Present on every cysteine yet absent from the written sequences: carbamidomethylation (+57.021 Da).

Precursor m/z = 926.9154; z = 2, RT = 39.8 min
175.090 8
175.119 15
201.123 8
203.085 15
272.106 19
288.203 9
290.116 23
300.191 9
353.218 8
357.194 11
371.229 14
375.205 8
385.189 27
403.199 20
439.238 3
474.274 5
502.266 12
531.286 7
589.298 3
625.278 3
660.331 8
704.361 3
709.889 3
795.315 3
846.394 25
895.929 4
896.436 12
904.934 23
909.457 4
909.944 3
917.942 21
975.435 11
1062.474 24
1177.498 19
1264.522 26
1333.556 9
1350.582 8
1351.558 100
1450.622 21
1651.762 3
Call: AMSLVSSDSEGEQ(+0.98)NELR
Match probability: 0.95
Mods: deamidation on Q13 | Formula: C73H121N21O33S | Monoisotopic mass: 1851.8156 Da | Mass error: +0.3 ppm | Source protein: Inositol 1,4,5-trisphosphate-gated calcium channel ITPR1 (ITPR1, Q14643) | Residues: 2688-2704 | Observed mass: 1851.816 Da
Fragment annotation:
175.090 8 a2
175.119 15 y1
201.123 8 internal SL
203.085 15 b2
272.106 19 b3-H2O
288.203 9 y2
290.116 23 b3
300.191 9 internal SLV
353.218 8 unknown
357.194 11 unknown
371.229 14 unknown
375.205 8 a4
385.189 27 b4-H2O
403.199 20 b4
439.238 3 unknown
474.274 5 a5
502.266 12 b5
531.286 7 y4
589.298 3 b6
625.278 3 unknown
660.331 8 y5
704.361 3 unknown
709.889 3 unknown
795.315 3 unknown
846.394 25 y7
895.929 4 unknown
896.436 12 unknown
904.934 23 unknown
909.457 4 unknown
909.944 3 unknown
917.942 21 unknown
975.435 11 y8
1062.474 24 y9
1177.498 19 y10
1264.522 26 y11
1333.556 9 y12-H2O
1350.582 8 unknown
1351.558 100 y12
1450.622 21 y13
1651.762 3 unknown

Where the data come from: Taxon: Homo sapiens. The proteins had been digested by trypsin. Which fragmentation method? HCD.